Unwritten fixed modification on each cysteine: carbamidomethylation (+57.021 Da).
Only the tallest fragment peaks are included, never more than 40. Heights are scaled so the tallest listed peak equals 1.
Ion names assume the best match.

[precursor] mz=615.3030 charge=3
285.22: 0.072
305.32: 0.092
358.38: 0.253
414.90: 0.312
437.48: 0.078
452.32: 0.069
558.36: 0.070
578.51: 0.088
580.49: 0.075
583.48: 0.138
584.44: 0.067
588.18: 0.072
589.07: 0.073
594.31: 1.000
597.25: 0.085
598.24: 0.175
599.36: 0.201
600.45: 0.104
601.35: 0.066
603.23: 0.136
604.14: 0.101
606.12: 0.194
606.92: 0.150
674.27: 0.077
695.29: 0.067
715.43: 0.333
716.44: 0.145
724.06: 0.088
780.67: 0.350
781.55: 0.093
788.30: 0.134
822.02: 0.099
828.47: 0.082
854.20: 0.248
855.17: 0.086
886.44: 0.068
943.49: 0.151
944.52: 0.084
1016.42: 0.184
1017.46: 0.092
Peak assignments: 715.43 y6 | 358.38 y6 2+ | 828.47 y7 +L | 414.90 y7 2+ | 943.49 y8 +D | 724.06 y12 2+ | 780.67 y13 2+ +L | 854.20 y14 2+ +F | 285.22 b2 +HF | 674.27 b5 +LEM(ox) | 788.30 b6 +N | 1016.42 b8 +ID | 716.44 y6 iso1 | 944.52 y8 iso1 | 1017.46 b8 iso1
Leading candidate: HFLEM(ox)NIDLPEDKAR (prob. 99%)
Mods: oxidation on M5 | Elemental formula: C80H126N22O26S | Calculated mass: 1842.8934 Da | Matched intensity: 43%

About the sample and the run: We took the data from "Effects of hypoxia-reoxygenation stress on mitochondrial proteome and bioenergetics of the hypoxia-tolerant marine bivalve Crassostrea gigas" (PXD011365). Origin (species): Magallana gigas. Conditions of this sample: material: gill mitochondria; extract: phosphoprotein-enriched mitochondrial proteins. Enzyme: trypsin. Fragment masses are of low resolution, good to about 0.5 m/z.